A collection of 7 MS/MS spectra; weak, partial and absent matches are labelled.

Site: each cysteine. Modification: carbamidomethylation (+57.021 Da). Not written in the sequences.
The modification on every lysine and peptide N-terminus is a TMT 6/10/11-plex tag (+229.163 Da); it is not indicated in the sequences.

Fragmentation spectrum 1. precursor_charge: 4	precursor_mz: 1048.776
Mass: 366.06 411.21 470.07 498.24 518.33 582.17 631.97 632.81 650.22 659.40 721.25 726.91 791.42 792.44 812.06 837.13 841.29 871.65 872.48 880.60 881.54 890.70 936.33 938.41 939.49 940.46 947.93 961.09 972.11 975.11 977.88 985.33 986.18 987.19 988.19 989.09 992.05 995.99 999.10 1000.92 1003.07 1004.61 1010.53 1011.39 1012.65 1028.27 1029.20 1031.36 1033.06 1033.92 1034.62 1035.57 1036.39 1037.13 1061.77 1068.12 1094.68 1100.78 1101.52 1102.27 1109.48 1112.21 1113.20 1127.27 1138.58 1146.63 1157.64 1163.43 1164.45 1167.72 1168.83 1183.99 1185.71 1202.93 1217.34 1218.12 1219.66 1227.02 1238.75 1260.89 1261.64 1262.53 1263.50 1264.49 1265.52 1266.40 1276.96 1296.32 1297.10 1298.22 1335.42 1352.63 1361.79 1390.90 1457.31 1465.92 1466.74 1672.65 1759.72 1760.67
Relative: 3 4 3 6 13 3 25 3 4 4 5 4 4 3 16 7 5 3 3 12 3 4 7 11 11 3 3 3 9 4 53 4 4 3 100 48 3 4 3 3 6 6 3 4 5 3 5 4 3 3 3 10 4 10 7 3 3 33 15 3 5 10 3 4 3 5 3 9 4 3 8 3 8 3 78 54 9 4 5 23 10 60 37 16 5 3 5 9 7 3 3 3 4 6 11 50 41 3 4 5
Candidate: GSM[Oxidation]EASQVQVPLEASPITFPPPCAPERPPIS[Phospho]PVPGAR (99%)
Matched intensity: 53%
Matched peaks: 518.33 [b8++], 631.97 [b10++], 650.22 [b4], 721.25 [b5], 812.06 [y22+++], 880.60 [b15++], 936.33 [b7], 977.88 [y27+++], 988.19 [y18++], 1012.65 [y19-H3PO4++], 1035.57 [b8], 1036.39 [b8 isotope], 1100.78 [b19-H2O++], 1112.21 [y20++], 1163.43 [b9], 1164.45 [b9 isotope], 1168.83 [y21++], 1217.34 [y22++], 1260.89 [y23++], 1262.53 [b10], 1263.50 [b10 isotope], 1296.32 [y24++], 1465.92 [y27++]

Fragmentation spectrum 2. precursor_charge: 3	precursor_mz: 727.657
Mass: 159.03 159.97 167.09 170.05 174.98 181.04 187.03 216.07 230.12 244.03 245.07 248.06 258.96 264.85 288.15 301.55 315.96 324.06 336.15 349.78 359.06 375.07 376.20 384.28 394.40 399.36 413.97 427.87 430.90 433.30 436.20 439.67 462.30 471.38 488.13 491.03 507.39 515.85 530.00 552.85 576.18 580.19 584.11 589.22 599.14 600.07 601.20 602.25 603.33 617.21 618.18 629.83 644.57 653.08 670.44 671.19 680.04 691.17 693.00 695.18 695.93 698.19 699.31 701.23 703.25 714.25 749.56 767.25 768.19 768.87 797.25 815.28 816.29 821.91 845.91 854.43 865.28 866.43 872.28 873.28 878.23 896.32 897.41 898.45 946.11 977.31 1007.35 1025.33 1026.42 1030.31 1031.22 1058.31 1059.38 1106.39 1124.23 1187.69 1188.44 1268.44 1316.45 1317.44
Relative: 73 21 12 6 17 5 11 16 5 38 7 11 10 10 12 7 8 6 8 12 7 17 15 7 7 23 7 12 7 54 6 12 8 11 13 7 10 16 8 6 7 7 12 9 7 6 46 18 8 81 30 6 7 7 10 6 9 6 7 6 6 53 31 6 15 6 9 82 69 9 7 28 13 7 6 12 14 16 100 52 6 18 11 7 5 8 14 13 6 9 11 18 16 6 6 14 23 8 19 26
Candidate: EEEPTGWEEPS[Phospho]PESIR (95%)
Matched intensity: 56%
Matched peaks: 159.03 [imm(W)], 174.98 [y1], 288.15 [y2], 359.06 [b1], 375.07 [y3], 384.28 [y7-H3PO4++], 433.30 [y7++], 488.13 [b2], 589.22 [a3], 599.14 [b3-H2O], 601.20 [y5], 602.25 [y5 isotope], 617.21 [b3], 618.18 [b3 isotope], 698.19 [b10-H2O++], 714.25 [b4], 767.25 [y7-H3PO4], 768.19 [y6], 797.25 [b5-H2O], 815.28 [b5], 816.29 [b5 isotope], 865.28 [y7], 872.28 [b6], 873.28 [b6 isotope], 896.32 [y8-H3PO4], 897.41 [y8-H3PO4 isotope], 977.31 [y8-NH3], 1025.33 [y9-H3PO4], 1026.42 [y9-H3PO4 isotope], 1058.31 [b7], 1268.44 [y11-H3PO4], 1316.45 [b9]

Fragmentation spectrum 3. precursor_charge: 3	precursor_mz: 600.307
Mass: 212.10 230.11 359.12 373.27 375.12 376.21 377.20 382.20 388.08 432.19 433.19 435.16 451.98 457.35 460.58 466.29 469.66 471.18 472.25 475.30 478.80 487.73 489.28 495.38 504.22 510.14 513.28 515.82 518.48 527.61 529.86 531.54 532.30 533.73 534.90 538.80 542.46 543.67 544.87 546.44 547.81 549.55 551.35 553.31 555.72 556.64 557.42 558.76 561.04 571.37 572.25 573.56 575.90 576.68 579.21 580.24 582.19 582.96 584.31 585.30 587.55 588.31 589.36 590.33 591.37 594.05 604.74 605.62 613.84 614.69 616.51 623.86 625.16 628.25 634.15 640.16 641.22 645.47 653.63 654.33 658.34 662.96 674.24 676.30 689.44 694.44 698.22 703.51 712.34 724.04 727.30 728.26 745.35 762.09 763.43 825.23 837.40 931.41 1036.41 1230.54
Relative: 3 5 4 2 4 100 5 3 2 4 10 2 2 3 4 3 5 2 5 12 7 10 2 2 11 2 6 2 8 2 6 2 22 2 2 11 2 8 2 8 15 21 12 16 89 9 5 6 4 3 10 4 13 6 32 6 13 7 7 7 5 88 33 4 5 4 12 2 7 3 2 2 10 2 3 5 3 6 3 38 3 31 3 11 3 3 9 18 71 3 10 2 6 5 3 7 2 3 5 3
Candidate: LNNSS[Phospho]PNSSGGVK (80%); else LNNS[Phospho]SPNSSGGVK (15%)
Matched peaks, assuming the first: 376.21 [y1], 377.20 [y1 isotope], 382.20 [y6++], 469.66 [b7-H3PO4++], 475.30 [y2], 487.73 [y8++], 513.28 [b8-H3PO4++], 532.30 [y3], 553.31 [b3-H2O or b8-H2O++], 572.25 [y4-NH3], 589.36 [y4], 590.33 [y4 isotope], 613.84 [b11-H3PO4++], 625.16 [b10-H2O++], 662.96 [b11++], 676.30 [y5], 703.51 [b12-H2O++], 712.34 [b12++], 727.30 [b5-H3PO4], 728.26 [b5-H3PO4 isotope], 763.43 [y6], 825.23 [b5], 1036.41 [b7]

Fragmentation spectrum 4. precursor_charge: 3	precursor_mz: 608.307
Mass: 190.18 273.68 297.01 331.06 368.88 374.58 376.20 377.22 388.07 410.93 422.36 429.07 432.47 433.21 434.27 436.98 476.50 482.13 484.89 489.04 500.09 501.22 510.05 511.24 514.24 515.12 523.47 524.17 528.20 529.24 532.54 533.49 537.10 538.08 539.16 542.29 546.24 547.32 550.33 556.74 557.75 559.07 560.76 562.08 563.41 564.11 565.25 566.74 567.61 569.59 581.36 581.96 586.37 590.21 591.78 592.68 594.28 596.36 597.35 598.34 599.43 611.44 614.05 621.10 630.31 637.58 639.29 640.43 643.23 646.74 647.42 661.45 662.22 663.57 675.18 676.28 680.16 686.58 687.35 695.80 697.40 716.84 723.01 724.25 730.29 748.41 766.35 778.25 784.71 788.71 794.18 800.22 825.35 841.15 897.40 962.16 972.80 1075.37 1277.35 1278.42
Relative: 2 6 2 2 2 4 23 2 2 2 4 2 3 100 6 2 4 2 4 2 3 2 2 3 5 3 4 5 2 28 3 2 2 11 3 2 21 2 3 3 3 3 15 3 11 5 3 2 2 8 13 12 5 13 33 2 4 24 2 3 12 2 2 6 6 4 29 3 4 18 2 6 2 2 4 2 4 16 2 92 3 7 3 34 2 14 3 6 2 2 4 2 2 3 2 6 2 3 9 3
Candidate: FM[Oxidation]SS[Phospho]PSLSDLGK (80%); else FM[Oxidation]SSPS[Phospho]LSDLGK (15%)
Matched peaks, assuming the first: 376.20 [y1], 433.21 [y2], 434.27 [y2 isotope], 524.17 [b2], 529.24 [b7-H2O++ or y3-NH3], 538.08 [b7++], 546.24 [y3], 547.32 [y3 isotope], 557.75 [y9-H3PO4++], 581.96 [b8++], 590.21 [b9-H3PO4++], 639.29 [b9++], 646.74 [b10-H3PO4++], 661.45 [y4], 680.16 [b4-H3PO4], 695.80 [b10++], 724.25 [b11++ or y11++], 748.41 [y5], 778.25 [b4], 1075.37 [b7], 1277.35 [b9], 1278.42 [b9 isotope]

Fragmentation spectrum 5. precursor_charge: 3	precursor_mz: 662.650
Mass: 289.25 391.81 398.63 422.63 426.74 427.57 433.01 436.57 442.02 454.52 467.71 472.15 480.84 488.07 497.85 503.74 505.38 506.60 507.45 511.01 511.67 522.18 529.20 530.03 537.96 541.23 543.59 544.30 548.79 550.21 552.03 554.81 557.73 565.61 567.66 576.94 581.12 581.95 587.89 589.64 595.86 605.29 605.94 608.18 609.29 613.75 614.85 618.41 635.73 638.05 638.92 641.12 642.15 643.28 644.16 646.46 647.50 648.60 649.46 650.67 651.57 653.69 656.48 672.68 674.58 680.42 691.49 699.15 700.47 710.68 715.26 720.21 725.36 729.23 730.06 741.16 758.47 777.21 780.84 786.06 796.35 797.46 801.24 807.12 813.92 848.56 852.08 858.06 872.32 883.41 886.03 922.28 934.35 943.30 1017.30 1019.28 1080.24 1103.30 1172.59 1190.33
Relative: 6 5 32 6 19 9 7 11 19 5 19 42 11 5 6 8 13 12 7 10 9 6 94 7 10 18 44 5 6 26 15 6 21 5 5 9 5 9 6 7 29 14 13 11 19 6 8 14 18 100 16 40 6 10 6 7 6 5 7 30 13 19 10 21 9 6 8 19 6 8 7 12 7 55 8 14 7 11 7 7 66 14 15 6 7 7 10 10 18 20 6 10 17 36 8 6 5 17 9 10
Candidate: SFQS[Phospho]LACSPGLPAADR (80%); else S[Phospho]FQSLACSPGLPAADR (15%)
Matched peaks, assuming the first: 398.63 [y8++], 442.02 [y9++], 472.15 [b6++], 522.18 [y10++], 529.20 [y5], 530.03 [y5 isotope], 557.73 [y11++], 595.86 [b8++], 672.68 [b10++], 680.42 [b11-H3PO4++], 729.23 [b11++], 796.35 [y8], 797.46 [y8 isotope], 872.32 [b5], 883.41 [y9], 943.30 [b6]

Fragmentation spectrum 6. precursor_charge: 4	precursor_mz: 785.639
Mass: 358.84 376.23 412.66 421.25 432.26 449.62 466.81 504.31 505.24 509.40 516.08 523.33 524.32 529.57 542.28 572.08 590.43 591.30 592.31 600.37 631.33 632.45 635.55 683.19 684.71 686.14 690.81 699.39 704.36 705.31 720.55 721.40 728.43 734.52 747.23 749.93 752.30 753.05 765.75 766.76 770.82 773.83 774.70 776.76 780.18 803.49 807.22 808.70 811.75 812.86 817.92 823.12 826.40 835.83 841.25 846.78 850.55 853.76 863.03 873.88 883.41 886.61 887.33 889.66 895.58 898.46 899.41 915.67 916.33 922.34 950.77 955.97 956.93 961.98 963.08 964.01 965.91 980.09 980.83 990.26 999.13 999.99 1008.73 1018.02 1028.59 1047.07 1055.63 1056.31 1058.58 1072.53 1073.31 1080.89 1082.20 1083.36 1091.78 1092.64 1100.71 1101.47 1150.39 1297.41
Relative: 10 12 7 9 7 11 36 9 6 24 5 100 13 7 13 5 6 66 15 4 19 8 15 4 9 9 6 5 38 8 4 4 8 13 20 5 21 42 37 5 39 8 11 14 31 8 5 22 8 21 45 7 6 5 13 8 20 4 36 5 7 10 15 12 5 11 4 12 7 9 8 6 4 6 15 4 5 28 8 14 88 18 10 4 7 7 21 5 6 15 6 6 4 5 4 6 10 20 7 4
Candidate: EGSGRFS[Phospho]LPGATCLQGEGQGHLSQK (70%); else EGS[Phospho]GRFSLPGATCLQGEGQGHLSQK (25%)
Matched peaks, assuming the first: 358.84 [b5++], 376.23 [y1], 421.25 [y5++], 466.81 [b7-H3PO4++], 504.31 [y2], 523.33 [b8-H3PO4++], 542.28 [b4-H2O or y8++], 591.30 [y3], 592.31 [y3 isotope], 600.37 [b10-H3PO4++], 635.55 [y10++ or b11-H3PO4++], 684.71 [b11++], 704.36 [y4], 705.31 [y4 isotope], 780.18 [b21-H3PO4+++], 812.86 [b21+++], 817.92 [b22-H3PO4+++], 823.12 [b14-H3PO4++], 835.83 [y13++], 841.25 [y5], 850.55 [b22+++], 863.03 [b14-H2O++], 886.61 [y14++], 898.46 [y6], 899.41 [y6 isotope], 915.67 [b16-H3PO4++], 980.09 [b17-H3PO4++], 999.13 [y17++], 1008.73 [b18-H3PO4++], 1055.63 [y18++], 1072.53 [b19-H3PO4++], 1297.41 [b10]

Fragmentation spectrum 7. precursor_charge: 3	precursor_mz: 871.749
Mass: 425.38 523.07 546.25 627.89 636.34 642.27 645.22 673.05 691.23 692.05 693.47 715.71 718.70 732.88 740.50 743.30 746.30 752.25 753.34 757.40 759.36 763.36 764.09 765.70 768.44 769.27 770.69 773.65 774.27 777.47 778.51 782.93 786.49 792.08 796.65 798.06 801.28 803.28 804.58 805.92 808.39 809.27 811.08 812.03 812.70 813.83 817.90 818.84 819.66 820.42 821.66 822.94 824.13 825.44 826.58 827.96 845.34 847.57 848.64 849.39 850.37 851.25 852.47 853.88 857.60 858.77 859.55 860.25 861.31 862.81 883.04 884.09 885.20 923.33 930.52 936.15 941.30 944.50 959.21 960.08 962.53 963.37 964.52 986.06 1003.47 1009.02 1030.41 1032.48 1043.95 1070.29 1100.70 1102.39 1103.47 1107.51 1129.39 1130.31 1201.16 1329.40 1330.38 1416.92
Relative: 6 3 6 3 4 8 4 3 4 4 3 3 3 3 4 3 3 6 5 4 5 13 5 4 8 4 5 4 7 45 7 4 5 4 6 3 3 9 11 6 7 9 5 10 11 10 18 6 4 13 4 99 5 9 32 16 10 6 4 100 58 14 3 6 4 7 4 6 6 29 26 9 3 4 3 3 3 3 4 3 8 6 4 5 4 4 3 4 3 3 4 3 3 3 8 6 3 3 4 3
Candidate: SCS[Phospho]VTDAVAEQGHLPPPSAPAGR (70%); else S[Phospho]CSVTDAVAEQGHLPPPSAPAGR (25%)
Matched peaks, assuming the first: 546.25 [b3-H3PO4], 645.22 [b4-H3PO4], 743.30 [b4], 746.30 [b5-H3PO4], 777.47 [b13-H3PO4++], 826.58 [b13++], 827.96 [y17++], 849.39 [y9], 850.37 [y9 isotope], 861.31 [b6-H3PO4], 883.04 [b14++], 959.21 [b6], 962.53 [y10], 963.37 [y10 isotope], 1030.41 [b7], 1102.39 [b9-H3PO4], 1129.39 [b8], 1130.31 [b8 isotope], 1329.40 [b10]

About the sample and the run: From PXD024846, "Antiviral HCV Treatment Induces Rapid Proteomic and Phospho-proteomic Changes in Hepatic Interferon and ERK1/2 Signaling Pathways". Sample from Homo sapiens. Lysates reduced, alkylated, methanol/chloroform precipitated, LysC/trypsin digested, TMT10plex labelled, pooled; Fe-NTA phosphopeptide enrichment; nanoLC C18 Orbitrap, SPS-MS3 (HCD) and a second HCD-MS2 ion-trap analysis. Spectra were acquired on Orbitrap Fusion. Fragment tolerance: 0.5 m/z.